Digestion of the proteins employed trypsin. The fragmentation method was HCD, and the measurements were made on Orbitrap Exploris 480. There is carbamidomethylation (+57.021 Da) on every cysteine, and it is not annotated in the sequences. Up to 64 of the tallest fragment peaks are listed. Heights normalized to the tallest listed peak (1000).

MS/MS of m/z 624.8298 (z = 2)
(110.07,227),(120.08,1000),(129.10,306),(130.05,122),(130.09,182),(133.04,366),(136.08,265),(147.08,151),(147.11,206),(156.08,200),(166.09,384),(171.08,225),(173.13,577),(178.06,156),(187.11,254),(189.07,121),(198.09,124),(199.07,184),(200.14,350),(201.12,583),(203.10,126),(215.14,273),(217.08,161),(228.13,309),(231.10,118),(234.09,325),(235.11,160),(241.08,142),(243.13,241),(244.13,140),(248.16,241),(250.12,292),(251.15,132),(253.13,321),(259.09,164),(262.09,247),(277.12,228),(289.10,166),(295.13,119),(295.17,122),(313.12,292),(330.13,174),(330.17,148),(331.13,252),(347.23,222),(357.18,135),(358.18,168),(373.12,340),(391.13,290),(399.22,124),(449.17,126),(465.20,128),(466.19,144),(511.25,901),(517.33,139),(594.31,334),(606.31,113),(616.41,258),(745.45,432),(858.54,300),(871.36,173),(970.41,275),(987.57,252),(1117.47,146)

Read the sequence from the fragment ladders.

The precursor's neutral mass is 1247.645 Da, given m/z 624.8298 and charge 2+.

Reading the y ions from the C-terminus, with water plus a proton (19.018) as the start:
y1 147.11: +128.09 = K
y2 248.16: +101.05 = T
y3 347.23: +99.07 = V
y5 517.33: +170.10 = a gap that could be A + V, or G + L/I
y6 616.41: +99.08 = V
y7 745.45: +129.04 = E
y8 858.54: +113.09 = L/I
y9 987.57: +129.03 = E
Whole peptide (MH+) minus the last y ion: 261.08 = a gap that could be C(+57.02) + T, or M(+15.99) + N

We read the b series from the N-terminus, starting from a proton (1.007):
b2 262.09: +261.08 = a gap that could be C(+57.02) + T, or M(+15.99) + N
b3 391.13: +129.04 = E

Reading, N- to C-terminus: <gap 261.08>ELEV<gap 170.10>VTK (unresolved stretches are given as masses). Leu and Ile weigh the same, so both are written L.

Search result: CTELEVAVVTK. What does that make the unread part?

C(cam)T accounts for the 261.08 gap (calc. 261.078).
AV accounts for the 170.10 gap (calc. 170.106).
Whole peptide: calculated 1247.643 Da, measured 1247.645.

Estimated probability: 99%
Peak annotations:
y1	147.11
y2	248.16
y3	347.23
y5	517.33
y6	616.41
y7	745.45
y8	858.54
y9	987.57
b2	262.09
b3	391.13
y1-H2O	129.10
y1-NH3	130.09
b3-H2O	373.12
a1	133.04
a2	234.09
int EVAV	399.22